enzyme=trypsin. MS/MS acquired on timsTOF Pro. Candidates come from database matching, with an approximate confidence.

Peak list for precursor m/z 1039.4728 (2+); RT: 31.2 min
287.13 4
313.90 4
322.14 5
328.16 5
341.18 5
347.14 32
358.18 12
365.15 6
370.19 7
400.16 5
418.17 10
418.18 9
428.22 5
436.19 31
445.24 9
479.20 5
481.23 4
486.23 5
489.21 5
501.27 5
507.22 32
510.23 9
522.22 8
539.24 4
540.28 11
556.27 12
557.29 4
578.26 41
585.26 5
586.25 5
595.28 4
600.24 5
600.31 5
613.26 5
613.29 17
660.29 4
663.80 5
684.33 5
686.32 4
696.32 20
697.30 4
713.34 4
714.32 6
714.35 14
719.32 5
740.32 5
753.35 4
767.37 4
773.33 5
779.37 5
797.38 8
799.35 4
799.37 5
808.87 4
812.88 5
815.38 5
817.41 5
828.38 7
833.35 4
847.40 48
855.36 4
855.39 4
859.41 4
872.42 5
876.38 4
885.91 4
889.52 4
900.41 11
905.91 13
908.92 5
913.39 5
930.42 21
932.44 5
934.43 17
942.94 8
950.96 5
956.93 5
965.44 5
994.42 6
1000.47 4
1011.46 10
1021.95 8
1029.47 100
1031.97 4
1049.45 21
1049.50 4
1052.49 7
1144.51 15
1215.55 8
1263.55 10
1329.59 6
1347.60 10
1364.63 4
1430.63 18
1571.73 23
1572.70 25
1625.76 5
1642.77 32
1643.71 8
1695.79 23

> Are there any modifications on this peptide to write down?
No, nothing to report.

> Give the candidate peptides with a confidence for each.
1) VDVNQGTTDVDSPTAAAAGGTM, probability 0.99

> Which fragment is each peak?
mz,ion
1029.47,b10
847.40,y10
578.26,y7
1642.77,b17
507.22,y6
347.14,y4-H2O
436.19,y5
1571.73,b16
1695.79,b18-H2O
930.42,b9
1049.45,y12
696.32,b7-H2O
934.43,y11
613.29,b6
1144.51,b11
714.35,b7
556.27,b5
1263.55,y14
1011.46,b10-H2O
418.18,y5-H2O
797.38,b8-H2O
365.15,y4
913.39,b9-NH3
489.21,y6-H2O
428.22,b4
815.38,b8
341.18,int(PTAA)
595.28,b6-H2O
539.24,b5-NH3
287.13,int(QGT)

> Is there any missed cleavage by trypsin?
No.

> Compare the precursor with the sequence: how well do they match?
The calculated m/z equals 1039.4708; accordingly, the error equals +2.0 ppm.

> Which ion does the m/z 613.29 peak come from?
Peak at m/z 613.29, assigned b6: the first 6 residues (VDVNQG), charge 1+.